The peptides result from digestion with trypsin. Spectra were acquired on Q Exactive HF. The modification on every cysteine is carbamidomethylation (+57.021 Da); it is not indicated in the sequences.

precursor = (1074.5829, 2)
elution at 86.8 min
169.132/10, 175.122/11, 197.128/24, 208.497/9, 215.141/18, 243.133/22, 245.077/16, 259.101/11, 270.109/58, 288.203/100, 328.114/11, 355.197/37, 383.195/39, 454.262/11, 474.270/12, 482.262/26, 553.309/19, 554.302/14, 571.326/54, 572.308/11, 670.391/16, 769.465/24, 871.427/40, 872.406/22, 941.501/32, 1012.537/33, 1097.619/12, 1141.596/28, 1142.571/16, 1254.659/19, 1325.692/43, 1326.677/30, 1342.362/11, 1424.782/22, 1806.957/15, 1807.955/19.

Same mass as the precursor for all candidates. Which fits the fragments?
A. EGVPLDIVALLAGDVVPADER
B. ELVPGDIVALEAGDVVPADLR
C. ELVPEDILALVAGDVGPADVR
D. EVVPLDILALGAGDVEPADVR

B, sequence ELVPGDIVALEAGDVVPADLR. Matched fragment ions of the b and y series: 6 for A, 14 for B, 3 for C and 1 for D.

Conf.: secure
Assigned peaks:
  175.122 y1
  197.128 int VP
  215.141 a2
  243.133 b2
  270.109 int PGD
  288.203 y2
  383.195 int PGDI
  474.270 y4
  482.262 int PGDIV
  553.309 y5-H2O
  554.302 y5-NH3
  571.326 y5
  670.391 y6
  769.465 y7
  941.501 y9
  1012.537 y10
  1141.596 y11
  1254.659 y12
  1325.692 y13
  1424.782 y14
  1806.957 y18
  1807.955 y18 iso1